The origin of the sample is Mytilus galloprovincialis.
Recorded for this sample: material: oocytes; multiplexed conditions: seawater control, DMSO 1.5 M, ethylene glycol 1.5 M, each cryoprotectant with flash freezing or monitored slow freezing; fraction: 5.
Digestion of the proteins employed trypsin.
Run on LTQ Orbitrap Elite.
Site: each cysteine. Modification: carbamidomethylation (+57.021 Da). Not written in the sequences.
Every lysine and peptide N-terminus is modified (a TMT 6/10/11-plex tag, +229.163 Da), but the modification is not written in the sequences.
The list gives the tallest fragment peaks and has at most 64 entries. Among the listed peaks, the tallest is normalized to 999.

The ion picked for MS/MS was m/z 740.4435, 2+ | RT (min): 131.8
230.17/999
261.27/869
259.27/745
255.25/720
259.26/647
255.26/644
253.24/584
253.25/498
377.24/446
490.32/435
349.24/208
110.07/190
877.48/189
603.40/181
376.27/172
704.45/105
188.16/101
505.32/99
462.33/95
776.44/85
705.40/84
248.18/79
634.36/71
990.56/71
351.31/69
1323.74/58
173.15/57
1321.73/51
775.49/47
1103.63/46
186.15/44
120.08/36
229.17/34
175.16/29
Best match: FLITAAEEK
Confidence in the match: almost certain, 99%
Modified residues: only the fixed ones | Backbone bonds with an ion: 8 of 8 | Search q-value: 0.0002 | Protein match: Small subunit ribosomal protein S7 (MGAL_10B003314, A0A8B6E118) | Residues: 174-182 | Organism: Mytilus galloprovincialis | Stretches of unproven order: none
Peaks accounted for:
230.17/999 <tag ion>
261.27/869 <?>
259.27/745 <?>
255.25/720 <?>
259.26/647 <?>
255.26/644 <?>
253.24/584 <?>
253.25/498 <?>
377.24/446 <b1+>
490.32/435 <b2+>
349.24/208 <a1+>
110.07/190 <?>
877.48/189 <y6+>
603.40/181 <b3+>
376.27/172 <y1+>
704.45/105 <b4+>
188.16/101 <?>
505.32/99 <y2+>
462.33/95 <a2+>
776.44/85 <y5+>
705.40/84 <y4+>
248.18/79 <?>
634.36/71 <y3+>
990.56/71 <y7+>
351.31/69 <?>
1323.74/58 <?>
173.15/57 <?>
1321.73/51 <?>
775.49/47 <b5+>
1103.63/46 <?>
186.15/44 <?>
120.08/36 <imm. F>
229.17/34 <?>
175.16/29 <?>